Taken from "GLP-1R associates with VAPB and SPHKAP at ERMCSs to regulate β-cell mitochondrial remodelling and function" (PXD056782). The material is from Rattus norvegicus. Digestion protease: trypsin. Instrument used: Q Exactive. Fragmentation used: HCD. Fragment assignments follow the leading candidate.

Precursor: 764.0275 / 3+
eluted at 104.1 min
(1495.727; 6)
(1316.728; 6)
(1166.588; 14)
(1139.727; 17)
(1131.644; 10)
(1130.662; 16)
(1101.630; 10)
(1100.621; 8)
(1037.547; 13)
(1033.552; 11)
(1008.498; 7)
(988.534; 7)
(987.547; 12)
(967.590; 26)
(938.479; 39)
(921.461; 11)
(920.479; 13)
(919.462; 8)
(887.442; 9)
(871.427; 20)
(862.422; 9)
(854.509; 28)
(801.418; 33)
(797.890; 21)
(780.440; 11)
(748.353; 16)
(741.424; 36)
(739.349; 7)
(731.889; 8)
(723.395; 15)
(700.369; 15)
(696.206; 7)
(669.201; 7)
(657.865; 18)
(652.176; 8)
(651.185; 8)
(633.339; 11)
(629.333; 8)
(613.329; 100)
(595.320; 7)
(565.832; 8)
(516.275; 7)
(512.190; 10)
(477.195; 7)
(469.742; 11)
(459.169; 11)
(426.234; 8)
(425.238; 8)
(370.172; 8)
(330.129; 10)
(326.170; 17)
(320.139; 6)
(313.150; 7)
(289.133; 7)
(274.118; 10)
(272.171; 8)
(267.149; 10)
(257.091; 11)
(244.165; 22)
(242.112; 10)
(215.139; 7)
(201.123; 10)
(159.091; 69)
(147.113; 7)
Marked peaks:
159.091  imm W
272.171  y2
330.129  int VDD
459.169  int DDVE
469.742  y8 2+
477.195  int FVDD
629.333  y5
633.339  y11 2+
700.369  y6
739.349  y13-H2O 2+
748.353  y13 2+
797.890  y14 2+
801.418  y7
862.422  y15-H2O 2+
871.427  y15 2+
920.479  y8-H2O
921.461  y8-NH3
938.479  y8
1037.547  y9
1166.588  y10
1495.727  y13
Call: QFSWFVDDVEVHTAQTQPR 90%
Molecular formula: C103H148N28O32 | Calculated mass: 2289.0814 Da | Precursor mass error: -9.1 ppm | Explained intensity: 38% | Cleavages seen: 11 of 18 | Precursor neutral mass: 2289.061 Da | Peptide ends: one end was not made by the enzyme | Order not shown by the fragments: Q1-W4, Q15-Q17, P18-R19